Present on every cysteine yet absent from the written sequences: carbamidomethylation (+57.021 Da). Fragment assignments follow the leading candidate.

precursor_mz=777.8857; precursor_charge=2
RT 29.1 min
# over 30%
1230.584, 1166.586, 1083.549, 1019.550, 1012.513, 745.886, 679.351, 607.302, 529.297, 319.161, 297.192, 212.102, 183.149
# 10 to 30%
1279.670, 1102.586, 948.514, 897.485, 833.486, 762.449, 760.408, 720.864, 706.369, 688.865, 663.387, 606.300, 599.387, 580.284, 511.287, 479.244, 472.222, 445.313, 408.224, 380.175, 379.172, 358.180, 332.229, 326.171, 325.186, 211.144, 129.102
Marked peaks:
y3 +GKK: 332.229
y4 +L: 445.313
y6 +AM[Oxidation]: 663.387
y8 +AY: 897.485
y9 +D: 1012.513
y10 +A: 1083.549
y11 +M[Oxidation]: 1230.584
y13 2+ +PI: 720.864
b3 +GGP: 212.102
b4 +I: 325.186
b5 +M[Oxidation]: 472.222
y1-H2O: 129.102
y6-CH4SO: 599.387
y7-CH4SO: 762.449
y8-CH4SO: 833.486
y9-CH4SO: 948.514
y10-CH4SO: 1019.550
y11-CH4SO: 1166.586
y12-CH4SO: 1279.670
y13-CH4SO 2+: 688.865
b5-CH4SO: 408.224
a4: 297.192
prec-CH4SO 2+: 745.886
internal-PIM[Oxidation]: 358.180
Proposed sequence: GGPIM[Oxidation]ADAYAM[Oxidation]LGKK
Confidence: secure, 99%
Mods: oxidation on M5 and oxidation on M11; Monoisotopic mass: 1553.7582 Da; Precursor error: -0.9 ppm; Intensity explained: 58%; Backbone bonds with an ion: 9 of 14; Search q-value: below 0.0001; Measured neutral mass: 1553.757 Da

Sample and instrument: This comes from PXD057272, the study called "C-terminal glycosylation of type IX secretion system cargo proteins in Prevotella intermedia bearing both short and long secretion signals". Species: Prevotella intermedia ATCC 25611 = DSM 20706. Conditions of this sample: strain: ATCC 25611; medium: brain-heart infusion and tryptic soy broth with hemin, vitamin K and cysteine; time: 24 h growth. Digestion of the proteins employed trypsin. The mass spectrometer used for acquisition was Orbitrap Fusion Lumos.